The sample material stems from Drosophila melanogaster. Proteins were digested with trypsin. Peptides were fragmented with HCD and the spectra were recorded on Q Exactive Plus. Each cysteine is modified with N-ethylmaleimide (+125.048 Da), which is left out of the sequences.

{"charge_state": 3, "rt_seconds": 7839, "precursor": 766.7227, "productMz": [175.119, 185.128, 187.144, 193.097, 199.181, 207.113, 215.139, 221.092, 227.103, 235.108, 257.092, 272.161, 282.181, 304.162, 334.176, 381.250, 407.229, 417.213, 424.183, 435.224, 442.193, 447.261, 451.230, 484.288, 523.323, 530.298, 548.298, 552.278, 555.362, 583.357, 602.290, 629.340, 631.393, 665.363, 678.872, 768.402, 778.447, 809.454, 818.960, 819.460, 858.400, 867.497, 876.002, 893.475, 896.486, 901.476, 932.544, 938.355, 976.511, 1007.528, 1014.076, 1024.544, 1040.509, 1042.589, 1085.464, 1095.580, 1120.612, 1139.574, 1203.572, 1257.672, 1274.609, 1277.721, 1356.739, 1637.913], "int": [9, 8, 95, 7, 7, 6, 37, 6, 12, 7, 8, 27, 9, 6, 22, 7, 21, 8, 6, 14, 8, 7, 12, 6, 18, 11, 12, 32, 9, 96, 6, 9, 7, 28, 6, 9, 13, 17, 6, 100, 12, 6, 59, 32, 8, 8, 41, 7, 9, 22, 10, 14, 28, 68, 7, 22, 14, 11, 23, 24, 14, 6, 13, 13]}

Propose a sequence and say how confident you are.
VRDLVPESQAYM[+15.9949]DLLTFER - 0.99

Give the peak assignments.
175.119: y1+, 304.162: y2+, 442.193: internal PESQ, 451.230: y3+, 484.288: b4+, 548.298: b10++, 552.278: y4+, 555.362: a5+, 583.357: b5+, 602.290: y9++, 665.363: y5+, 778.447: y6+, 809.454: b7+, 858.400: y14++, 893.475: y7+, 896.486: b8+, 976.511: y8-CH4SO+, 1024.544: b9+, 1040.509: y8+, 1095.580: b10+, 1139.574: y9-CH4SO+, 1203.572: y9+, 1274.609: y10+